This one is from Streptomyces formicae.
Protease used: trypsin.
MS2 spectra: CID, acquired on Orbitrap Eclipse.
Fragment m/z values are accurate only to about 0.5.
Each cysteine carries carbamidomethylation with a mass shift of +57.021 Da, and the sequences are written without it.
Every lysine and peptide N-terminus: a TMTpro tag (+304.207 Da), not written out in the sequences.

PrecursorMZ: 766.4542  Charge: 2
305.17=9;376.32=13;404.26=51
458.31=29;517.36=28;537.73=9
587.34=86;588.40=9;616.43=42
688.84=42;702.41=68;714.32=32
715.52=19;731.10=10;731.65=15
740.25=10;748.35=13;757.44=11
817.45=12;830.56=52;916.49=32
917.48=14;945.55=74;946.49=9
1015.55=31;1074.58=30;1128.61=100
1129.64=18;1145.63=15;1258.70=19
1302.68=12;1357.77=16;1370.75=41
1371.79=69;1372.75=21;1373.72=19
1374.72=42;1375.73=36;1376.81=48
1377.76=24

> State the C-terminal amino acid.
R, that is, arginine.

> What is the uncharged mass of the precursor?
The neutral mass is 1530.894 Da, from (m/z − 1.00728) × 2.

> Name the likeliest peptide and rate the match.
VLVVDDEALVR
Confidence: 0.99

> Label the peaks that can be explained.
y4 at 458.31, y5 +E at 587.34, y6 +D at 702.41, y7 +D at 817.45, y8 +V at 916.49, y9 +V at 1015.55, y10 +L at 1128.61, b1 +V at 404.26, b2 +L at 517.36, b3 +V at 616.43, b4 +V at 715.52, b5 +D at 830.56, b6 +D at 945.55, b7 +E at 1074.58, b8 +A at 1145.63, b9 +L at 1258.70, b10 +V at 1357.77, a1 at 376.32, prec-18(2+) at 757.44, y8+i at 917.48, b6+i at 946.49, y10+i at 1129.64